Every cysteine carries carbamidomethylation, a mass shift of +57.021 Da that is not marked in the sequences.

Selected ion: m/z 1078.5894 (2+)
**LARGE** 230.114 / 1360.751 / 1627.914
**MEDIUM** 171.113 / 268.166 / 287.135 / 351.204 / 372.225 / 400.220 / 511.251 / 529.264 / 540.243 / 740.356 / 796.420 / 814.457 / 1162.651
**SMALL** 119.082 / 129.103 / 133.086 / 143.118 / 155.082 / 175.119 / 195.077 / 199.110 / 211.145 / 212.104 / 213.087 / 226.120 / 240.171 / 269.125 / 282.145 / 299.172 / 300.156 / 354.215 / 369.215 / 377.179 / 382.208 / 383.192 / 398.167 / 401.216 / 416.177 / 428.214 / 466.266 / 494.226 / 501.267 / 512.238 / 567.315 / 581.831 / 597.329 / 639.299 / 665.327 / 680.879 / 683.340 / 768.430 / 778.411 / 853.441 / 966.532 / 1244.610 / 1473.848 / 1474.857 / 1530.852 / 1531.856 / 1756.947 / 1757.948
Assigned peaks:
mz,ion
175.119,y1 +R
377.179,y3 +SD
540.243,y4 +Y
740.356,y6 +TV
853.441,y7 +I
966.532,y8 +I
1162.651,y10 +PV
581.831,y10^2
1360.751,y12 +PT
680.879,y12^2
1473.848,y13 +L
1530.852,y14 +G
1627.914,y15 +P
814.457,y15^2
1756.947,y16 +E
230.114,b2 +TQ
287.135,b3 +G
400.220,b4 +L
529.264,b5 +E
683.340,b7 +PG
796.420,b8 +L
212.104,b2-H2O
213.087,b2-NH3
269.125,b3-H2O
382.208,b4-H2O
383.192,b4-NH3
511.251,b5-H2O
512.238,b5-NH3
665.327,b7-H2O
778.411,b8-H2O
372.225,a4
501.267,a5
768.430,a8
143.118,internal GL-CO
155.082,internal PG
171.113,internal GL
199.110,internal PT
211.145,internal LP
268.166,internal PGL
282.145,internal GLE-H2O
299.172,internal QGL
300.156,internal GLE
369.215,internal GLPT
428.214,internal QGLE
466.266,internal PGLPT
1474.857,y13 isotope
1531.856,y14 isotope
1757.948,y16 isotope
First choice: TQGLEPGLPTPVIITVYSDR, fair; else TQGIEPGLPTPVIITVYSDR, speculative
The sequence fits with Ile and with Leu.
Measured neutral mass: 2155.164 Da

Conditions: The sample was digested using trypsin. Fragmentation: HCD; instrument: Q Exactive.